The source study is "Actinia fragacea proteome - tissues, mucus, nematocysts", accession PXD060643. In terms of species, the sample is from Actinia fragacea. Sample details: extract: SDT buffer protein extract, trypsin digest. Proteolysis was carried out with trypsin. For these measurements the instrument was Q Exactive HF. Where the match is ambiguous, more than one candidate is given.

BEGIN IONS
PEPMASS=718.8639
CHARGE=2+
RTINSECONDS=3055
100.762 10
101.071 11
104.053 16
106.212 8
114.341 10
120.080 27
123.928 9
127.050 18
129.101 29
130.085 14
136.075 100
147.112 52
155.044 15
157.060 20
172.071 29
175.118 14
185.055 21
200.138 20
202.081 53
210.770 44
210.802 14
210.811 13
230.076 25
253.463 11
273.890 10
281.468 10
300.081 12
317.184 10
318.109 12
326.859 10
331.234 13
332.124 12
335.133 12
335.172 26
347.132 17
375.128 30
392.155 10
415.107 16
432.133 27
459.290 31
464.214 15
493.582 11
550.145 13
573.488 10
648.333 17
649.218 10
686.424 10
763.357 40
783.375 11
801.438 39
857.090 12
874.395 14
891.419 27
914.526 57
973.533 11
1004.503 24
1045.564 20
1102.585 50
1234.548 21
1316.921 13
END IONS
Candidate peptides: {"GNYGMLDQVQALK": 0.99}
Formula: C62H101N17O20S | Calculated mass: 1435.7129 Da | Mass error: +0.2 ppm | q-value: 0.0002 | Order not fixed by the main ion series: G1-N2, Q8-V9, A11-L12
Ions assigned: 101.071: immonium Q, 104.053: immonium M, 129.101: y1-H2O, 130.085: y1-NH3, 136.075: immonium Y, 147.112: y1, 155.044: b2-NH3, 172.071: b2, 318.109: b3-NH3, 331.234: y3, 335.133: b3, 375.128: b4-NH3, 392.155: b4, 459.290: y4, 686.424: y6, 801.438: y7, 914.526: y8, 1045.564: y9, 1102.585: y10